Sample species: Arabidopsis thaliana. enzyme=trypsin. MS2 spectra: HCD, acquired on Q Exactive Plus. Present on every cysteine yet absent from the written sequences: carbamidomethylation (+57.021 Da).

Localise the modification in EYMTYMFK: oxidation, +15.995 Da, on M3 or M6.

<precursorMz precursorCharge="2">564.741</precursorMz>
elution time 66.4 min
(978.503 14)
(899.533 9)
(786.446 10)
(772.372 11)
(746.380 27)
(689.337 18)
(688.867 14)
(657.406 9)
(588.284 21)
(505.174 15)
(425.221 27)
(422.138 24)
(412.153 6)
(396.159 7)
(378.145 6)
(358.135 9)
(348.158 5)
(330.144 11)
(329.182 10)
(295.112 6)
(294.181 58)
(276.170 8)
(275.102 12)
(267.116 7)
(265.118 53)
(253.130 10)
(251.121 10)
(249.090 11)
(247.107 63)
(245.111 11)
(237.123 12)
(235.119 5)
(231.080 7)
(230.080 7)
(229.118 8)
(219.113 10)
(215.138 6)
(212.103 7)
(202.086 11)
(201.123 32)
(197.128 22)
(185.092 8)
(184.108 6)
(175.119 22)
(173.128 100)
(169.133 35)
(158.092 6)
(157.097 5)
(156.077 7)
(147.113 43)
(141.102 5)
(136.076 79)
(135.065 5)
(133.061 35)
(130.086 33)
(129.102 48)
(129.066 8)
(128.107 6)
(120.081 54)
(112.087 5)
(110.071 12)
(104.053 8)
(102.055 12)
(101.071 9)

Supporting ion data: y3+ at 425.221, y4+ at 588.284 and y5+ at 689.337. Fit: M3, not M6. M3 carries the modification: EYM(+15.99)TYMFK.

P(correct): 0.99
What each peak is: a1+ = 102.055, Imm-M = 104.053, Imm-F = 120.081, y1-H2O+ = 129.102, y1-NH3+ = 130.086, Imm-Y = 136.076, y1+ = 147.113, a2+ = 265.118, b2-H2O+ = 275.102, y2-H2O+ = 276.170, y2+ = 294.181, internal TYM-H2O = 378.145, internal TYM = 396.159, a3+ = 412.153, b3-H2O+ = 422.138, y3+ = 425.221, y4+ = 588.284, y5+ = 689.337, y6-CH4SO+ = 772.372